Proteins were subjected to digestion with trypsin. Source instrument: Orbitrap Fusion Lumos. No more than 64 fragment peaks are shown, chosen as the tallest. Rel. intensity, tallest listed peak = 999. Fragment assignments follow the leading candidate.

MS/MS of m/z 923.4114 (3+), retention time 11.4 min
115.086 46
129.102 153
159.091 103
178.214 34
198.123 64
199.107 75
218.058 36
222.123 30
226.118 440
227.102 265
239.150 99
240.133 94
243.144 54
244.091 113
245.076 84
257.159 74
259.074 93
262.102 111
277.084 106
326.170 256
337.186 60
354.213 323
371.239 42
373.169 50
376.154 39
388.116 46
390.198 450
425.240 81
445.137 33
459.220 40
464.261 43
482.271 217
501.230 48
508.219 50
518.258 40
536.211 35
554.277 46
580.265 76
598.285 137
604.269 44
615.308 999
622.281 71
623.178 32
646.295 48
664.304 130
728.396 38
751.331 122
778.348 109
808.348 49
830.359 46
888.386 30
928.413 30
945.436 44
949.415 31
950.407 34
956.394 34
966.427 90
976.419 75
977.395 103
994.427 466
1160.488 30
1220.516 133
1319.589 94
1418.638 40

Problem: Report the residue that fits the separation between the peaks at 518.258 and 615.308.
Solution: Observed difference: 97.050. Matching residue: proline (P). Residue mass: 97.053.

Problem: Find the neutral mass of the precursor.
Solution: M = (m/z − 1.00728) × 3 = 2767.212 Da.

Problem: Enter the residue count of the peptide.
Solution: Residue count: 23.

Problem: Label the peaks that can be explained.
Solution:
* 262.102 = y_2 +QD
* 390.198 = y_3 +K
* 518.258 = y_4 +Q
* 615.308 = y_5 +P
* 728.396 = y_6 +I
* 945.436 = y_8 +GC[+57.0215]
* 459.220 = b_4
* 622.281 = b_5 +Y
* 751.331 = b_6 +E
* 808.348 = b_7 +G
* 994.427 = b_8 +W
* 1220.516 = b_10 +PE
* 1319.589 = b_11 +V
* 1418.638 = b_12 +V
* 244.091 = y_2-H2O
* 245.076 = y_2-NH3
* 373.169 = y_3-NH3
* 501.230 = y_4-NH3
* 598.285 = y_5-NH3
* 928.413 = y_8-NH3
* 830.359 = y_14-H2O++
* 604.269 = b_5-H2O
* 976.419 = b_8-H2O
* 977.395 = b_8-NH3
* 966.427 = a_8
* 198.123 = PQ-CO internal
* 199.107 = PE-CO internal
* 218.058 = GC[+57.0215] internal
* 226.118 = PQ internal
* 227.102 = PE internal
* 243.144 = NK internal
* 257.159 = QK internal
* 259.074 = EM[+15.9949]-H2O internal
* 277.084 = EM[+15.9949] internal
* 326.170 = PEV internal
* 354.213 = PQK internal
* 376.154 = VEM[+15.9949] internal
* 425.240 = PEVV internal
* 482.271 = PQKQ internal
* 536.211 = YEGW internal
* 554.277 = PEVVE internal
* 159.091 = immonium W

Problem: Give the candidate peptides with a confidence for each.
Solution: DTNKYEGWPEVVEM[+15.9949]EGC[+57.0215]IPQKQD
Confidence: confident, 99%
Also possible: n/a

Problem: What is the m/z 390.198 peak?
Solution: m/z 390.198 is labelled y_3, which refers to the last 3 residues (KQD), charge 1+.